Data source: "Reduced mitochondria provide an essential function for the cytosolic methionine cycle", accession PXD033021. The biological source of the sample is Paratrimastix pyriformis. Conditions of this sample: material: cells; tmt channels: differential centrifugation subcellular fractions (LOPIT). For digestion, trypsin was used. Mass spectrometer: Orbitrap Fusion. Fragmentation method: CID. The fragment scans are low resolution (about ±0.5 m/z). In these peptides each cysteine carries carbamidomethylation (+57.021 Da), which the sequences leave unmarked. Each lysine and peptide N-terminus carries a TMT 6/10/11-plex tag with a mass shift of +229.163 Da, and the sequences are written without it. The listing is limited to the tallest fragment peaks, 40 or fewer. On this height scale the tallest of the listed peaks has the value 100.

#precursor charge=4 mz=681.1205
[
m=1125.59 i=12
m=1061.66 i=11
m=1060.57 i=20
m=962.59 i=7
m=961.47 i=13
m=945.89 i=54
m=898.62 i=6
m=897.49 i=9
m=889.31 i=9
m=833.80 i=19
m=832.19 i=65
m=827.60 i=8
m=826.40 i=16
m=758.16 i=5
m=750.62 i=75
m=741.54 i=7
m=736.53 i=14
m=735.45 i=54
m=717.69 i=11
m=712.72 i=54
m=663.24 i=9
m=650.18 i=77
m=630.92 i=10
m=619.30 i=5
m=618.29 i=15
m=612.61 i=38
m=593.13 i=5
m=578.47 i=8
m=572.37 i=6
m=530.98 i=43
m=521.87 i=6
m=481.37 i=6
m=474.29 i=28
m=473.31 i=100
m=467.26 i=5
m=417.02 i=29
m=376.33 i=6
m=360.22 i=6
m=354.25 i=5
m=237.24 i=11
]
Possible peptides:
- AYGDVPEVYEAPQQLPYVPK | 99%
Modified residues: only the fixed ones
Formula: C122[13C]8H195N25[15N]2O36
Calculated mass: 2720.4467 Da
Precursor error: +2.3 ppm
Bonds covered: 8 of 19
Residues the ladder does not order: A1-E7, Y9-A11, P12-Q14, L15-P16
Marked peaks: 473.31 -> y2 | 650.18 -> y9(2+) | 945.89 -> y14(2+) or b15(2+) | 712.72 -> b11(2+) | 735.45 -> y4 | 530.98 -> b8(2+) | 417.02 -> y5(2+) or b6(2+) | 474.29 -> y2 isotope | 1060.57 -> b8 | 618.29 -> b4-H2O | 736.53 -> y4 isotope | 961.47 -> b7 | 237.24 -> y2(2+) | 1061.66 -> b8 isotope | 889.31 -> b14(2+) | 962.59 -> b7 isotope | 481.37 -> b7(2+) | 376.33 -> y1 | 572.37 -> y3 | 619.30 -> b4-H2O isotope